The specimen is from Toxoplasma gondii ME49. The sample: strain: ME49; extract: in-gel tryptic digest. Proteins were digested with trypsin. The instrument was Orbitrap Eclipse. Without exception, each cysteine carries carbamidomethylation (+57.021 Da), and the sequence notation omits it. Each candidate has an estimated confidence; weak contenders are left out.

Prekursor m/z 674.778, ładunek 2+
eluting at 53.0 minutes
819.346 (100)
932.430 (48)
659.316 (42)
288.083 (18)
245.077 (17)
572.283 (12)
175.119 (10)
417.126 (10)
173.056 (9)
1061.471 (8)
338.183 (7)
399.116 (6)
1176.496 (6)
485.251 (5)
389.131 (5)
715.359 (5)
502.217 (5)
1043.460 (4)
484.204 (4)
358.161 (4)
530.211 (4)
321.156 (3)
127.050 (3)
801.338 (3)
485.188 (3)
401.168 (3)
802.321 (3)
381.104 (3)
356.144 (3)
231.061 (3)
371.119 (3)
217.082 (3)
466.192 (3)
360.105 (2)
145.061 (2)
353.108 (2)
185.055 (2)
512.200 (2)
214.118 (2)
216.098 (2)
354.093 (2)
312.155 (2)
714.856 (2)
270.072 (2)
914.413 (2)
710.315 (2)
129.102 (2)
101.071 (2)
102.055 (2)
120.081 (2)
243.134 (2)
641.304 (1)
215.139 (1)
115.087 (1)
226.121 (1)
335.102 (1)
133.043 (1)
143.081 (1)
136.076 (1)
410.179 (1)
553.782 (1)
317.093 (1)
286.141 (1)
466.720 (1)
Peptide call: GDDELCSSFYR
P(correct): 99%
Mods: only the fixed ones; Chemical formula: C56H81N15O22S; Calculated monoisotopic mass: 1347.5401 Da; Protein's organism: Toxoplasma gondii; Measured neutral mass: 1347.541 Da; Stretches of unproven order: G1-D2
Labelled peaks:
mz,ion
175.119,y1
338.183,y2
485.251,y3
572.283,y4
659.316,y5
819.346,y6
410.179,y6(2+)
932.430,y7
466.720,y7(2+)
1061.471,y8
1176.496,y9
173.056,b2
288.083,b3
417.126,b4
530.211,b5
321.156,y2-NH3
641.304,y5-H2O
801.338,y6-H2O
802.321,y6-NH3
401.168,y6-H2O(2+)
914.413,y7-H2O
1043.460,y8-H2O
270.072,b3-H2O
399.116,b4-H2O
512.200,b5-H2O
145.061,a2
389.131,a4
502.217,a5
215.139,internal EL-CO
217.082,internal DE-CO
231.061,internal DD
243.134,internal EL
245.077,internal DE
317.093,internal CSS-H2O
335.102,internal CSS
358.161,internal DEL
360.105,internal DDE
102.055,immonium E
120.081,immonium F
133.043,immonium C(cam)
136.076,immonium Y